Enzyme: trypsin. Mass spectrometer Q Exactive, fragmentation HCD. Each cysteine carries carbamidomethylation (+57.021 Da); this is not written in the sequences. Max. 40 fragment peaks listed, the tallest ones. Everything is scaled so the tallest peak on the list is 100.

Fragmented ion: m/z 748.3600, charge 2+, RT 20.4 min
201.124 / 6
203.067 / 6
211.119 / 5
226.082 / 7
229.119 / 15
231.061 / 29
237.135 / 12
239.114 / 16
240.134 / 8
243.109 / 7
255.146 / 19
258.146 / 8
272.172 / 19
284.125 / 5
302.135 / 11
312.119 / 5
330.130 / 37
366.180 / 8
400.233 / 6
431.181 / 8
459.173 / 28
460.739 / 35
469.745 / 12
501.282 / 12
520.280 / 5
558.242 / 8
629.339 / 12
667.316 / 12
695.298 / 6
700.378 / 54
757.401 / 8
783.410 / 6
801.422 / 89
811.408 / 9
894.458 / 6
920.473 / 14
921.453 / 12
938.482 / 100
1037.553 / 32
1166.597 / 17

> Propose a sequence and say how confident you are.
DDVEVHTAQTQPR - firm

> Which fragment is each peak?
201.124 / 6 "internal VE-28"
203.067 / 6 "a2"
211.119 / 5 "internal HT-28"
226.082 / 7 "n/a"
229.119 / 15 "internal VE"
231.061 / 29 "b2"
237.135 / 12 "internal VH"
239.114 / 16 "internal HT"
240.134 / 8 "n/a"
243.109 / 7 "n/a"
255.146 / 19 "y2-17"
258.146 / 8 "n/a"
272.172 / 19 "y2"
284.125 / 5 "n/a"
302.135 / 11 "a3"
312.119 / 5 "b3-18"
330.130 / 37 "b3"
366.180 / 8 "internal EVH"
400.233 / 6 "y3"
431.181 / 8 "a4"
459.173 / 28 "b4"
460.739 / 35 "y8-18^2+"
469.745 / 12 "y8^2+"
501.282 / 12 "y4"
520.280 / 5 "n/a"
558.242 / 8 "b5"
629.339 / 12 "y5"
667.316 / 12 "n/a"
695.298 / 6 "b6"
700.378 / 54 "y6"
757.401 / 8 "n/a"
783.410 / 6 "y7-18"
801.422 / 89 "y7"
811.408 / 9 "n/a"
894.458 / 6 "n/a"
920.473 / 14 "y8-18"
921.453 / 12 "y8-17"
938.482 / 100 "y8"
1037.553 / 32 "y9"
1166.597 / 17 "y10"

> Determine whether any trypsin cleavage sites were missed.
None.

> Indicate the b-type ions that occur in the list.
b2, b3, b4, b5 and b6.

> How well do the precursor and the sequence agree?
Calc. m/z 748.3604, error -0.6 ppm.